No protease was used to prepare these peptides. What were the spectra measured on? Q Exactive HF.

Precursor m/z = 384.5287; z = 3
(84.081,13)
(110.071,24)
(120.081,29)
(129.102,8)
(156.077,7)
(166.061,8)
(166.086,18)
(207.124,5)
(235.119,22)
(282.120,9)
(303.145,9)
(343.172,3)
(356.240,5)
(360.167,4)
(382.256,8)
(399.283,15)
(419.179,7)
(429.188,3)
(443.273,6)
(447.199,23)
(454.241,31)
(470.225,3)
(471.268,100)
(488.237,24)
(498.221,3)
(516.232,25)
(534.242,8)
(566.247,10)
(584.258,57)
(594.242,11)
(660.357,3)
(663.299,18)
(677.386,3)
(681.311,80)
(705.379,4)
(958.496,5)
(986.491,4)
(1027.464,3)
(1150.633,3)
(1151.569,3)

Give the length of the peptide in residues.
10 residues long.

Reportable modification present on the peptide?
None.

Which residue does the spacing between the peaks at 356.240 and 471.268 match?
Taking the difference yields 115.028, in agreement with aspartate (D), residue mass 115.027.

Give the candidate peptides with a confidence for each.
1. KARDPHSGHF [99%]

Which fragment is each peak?
Imm-K-NH3 = 84.081, Imm-H = 110.071, Imm-F = 120.081, y1 = 166.086, int. PH-CO = 207.124, int. PH = 235.119, int. HSG = 282.120, y2 = 303.145, int. ARD = 343.172, b3 = 356.240, y3 = 360.167, int. HSGH = 419.179, y4-H2O = 429.188, a4 = 443.273, y4 = 447.199, b4-NH3 = 454.241, b4 = 471.268, int. PHSGH = 516.232, y5-H2O = 566.247, y5 = 584.258, y6-H2O = 663.299, a6 = 677.386, y6 = 681.311, b6 = 705.379, a9 = 958.496, b9 = 986.491, p = 1151.569

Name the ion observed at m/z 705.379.
The ion at m/z 705.379 is b6, corresponding to the first 6 residues (KARDPH), charge 1+.

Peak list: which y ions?
y1, y2, y3, y4, y5 and y6.

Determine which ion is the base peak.
mz=471.268; ion=b4; description=the first 4 residues (KARD), charge 1+